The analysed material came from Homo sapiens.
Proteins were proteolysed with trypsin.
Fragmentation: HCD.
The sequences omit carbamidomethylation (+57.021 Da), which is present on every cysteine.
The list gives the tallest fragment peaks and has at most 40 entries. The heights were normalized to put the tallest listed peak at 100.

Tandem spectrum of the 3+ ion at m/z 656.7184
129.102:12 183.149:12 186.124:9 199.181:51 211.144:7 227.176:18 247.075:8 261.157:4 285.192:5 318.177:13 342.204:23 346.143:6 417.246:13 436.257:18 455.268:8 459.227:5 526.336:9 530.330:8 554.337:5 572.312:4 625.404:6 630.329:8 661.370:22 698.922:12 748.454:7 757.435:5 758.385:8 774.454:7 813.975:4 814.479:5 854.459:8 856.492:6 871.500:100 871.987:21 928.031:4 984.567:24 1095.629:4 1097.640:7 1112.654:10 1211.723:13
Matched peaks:
m/z 129.10: y1-18
m/z 183.15: int IP-28
m/z 186.12: int GK
m/z 199.18: a2
m/z 211.14: int IP
m/z 227.18: b2
m/z 247.08: int DM
m/z 261.16: y2
m/z 285.19: int VGK
m/z 318.18: y3
m/z 342.20: b3
m/z 346.14: int DMV
m/z 417.25: y4
m/z 436.26: y8^2+
m/z 455.27: int IPIM
m/z 459.23: int LDMV
m/z 530.33: y5
m/z 554.34: int PIMLV
m/z 572.31: b5
m/z 661.37: y6
m/z 698.92: y13^2+
m/z 748.45: y14^2+
m/z 757.44: b7
m/z 774.45: y7
m/z 813.98: y15^2+
m/z 814.48: y15^2+ iso1
m/z 856.49: b8
m/z 871.50: y8
m/z 928.03: y17^2+
m/z 984.57: precursor^2+
m/z 1095.63: y10-17
m/z 1097.64: b10
m/z 1112.65: y10
m/z 1211.72: y11
Peptide: LLDMVGKVQIPIMLVGNK
Estimated confidence: 99%
Alternative assignments: none in contention
Formula: C89H158N22O23S2; Precursor mass error: +1.1 ppm; Intensity explained: 88%; Protein match: GTP-binding protein Rheb (RHEB, Q15382); Residues: 103-120; Organism: Homo sapiens; Stretches of unproven order: G6-K7, Q9-I10, N17-K18